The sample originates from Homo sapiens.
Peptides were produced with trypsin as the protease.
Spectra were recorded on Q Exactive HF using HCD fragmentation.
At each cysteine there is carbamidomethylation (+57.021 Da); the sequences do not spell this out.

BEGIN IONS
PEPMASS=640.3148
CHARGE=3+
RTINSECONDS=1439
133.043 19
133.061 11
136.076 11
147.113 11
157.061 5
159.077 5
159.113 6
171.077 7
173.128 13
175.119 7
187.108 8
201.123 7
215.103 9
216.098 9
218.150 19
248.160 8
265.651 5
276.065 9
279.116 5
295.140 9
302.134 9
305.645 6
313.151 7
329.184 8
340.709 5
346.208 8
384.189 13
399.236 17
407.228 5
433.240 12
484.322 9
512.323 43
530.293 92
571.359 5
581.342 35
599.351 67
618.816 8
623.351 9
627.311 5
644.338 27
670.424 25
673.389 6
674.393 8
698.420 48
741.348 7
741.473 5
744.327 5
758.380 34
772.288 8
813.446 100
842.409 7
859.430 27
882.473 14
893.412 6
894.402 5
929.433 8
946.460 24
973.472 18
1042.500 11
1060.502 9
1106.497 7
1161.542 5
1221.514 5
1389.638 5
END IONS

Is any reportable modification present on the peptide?
No, nothing to report.

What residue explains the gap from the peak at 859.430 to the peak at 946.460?
gap=87.030; residue=serine (S); residue mass=87.032

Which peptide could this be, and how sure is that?
REILSVDCSTNNPSQAK
Confidence in the match: 99%

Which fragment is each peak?
y1 +K at 147.113, y2 +A at 218.150, y3 +Q at 346.208, y4 +S at 433.240, y5 +P at 530.293, y5²⁺ at 265.651, y6 +N at 644.338, y7 +N at 758.380, y8 +T at 859.430, y9 +S at 946.460, y10 +C at 1106.497, y11 +D at 1221.514, b3 +REI at 399.236, b4 +L at 512.323, b5 +S at 599.351, b6 +V at 698.420, b7 +D at 813.446, b7²⁺ at 407.228, b8 +C at 973.472, b9 +S at 1060.502, b10 +T at 1161.542, b12 +NN at 1389.638, y2-NH3 at 201.123, y3-NH3 at 329.184, y6-NH3 at 627.311, y7-NH3 at 741.348, y8-NH3 at 842.409, y9-NH3 at 929.433, b5-H2O at 581.342, b6-H2O²⁺ at 340.709, b9-H2O at 1042.500, a4 at 484.322, a5 at 571.359, a6 at 670.424, internal SV-CO at 159.113, internal SV at 187.108, internal VD at 215.103, internal TN at 216.098, internal DC at 276.065, internal PSQ-H2O at 295.140, internal SVD at 302.134, internal PSQ at 313.151, internal PSQA at 384.189, imm C(cam) at 133.043

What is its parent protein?
Clusterin (CLU, P10909), residues 306 to 322.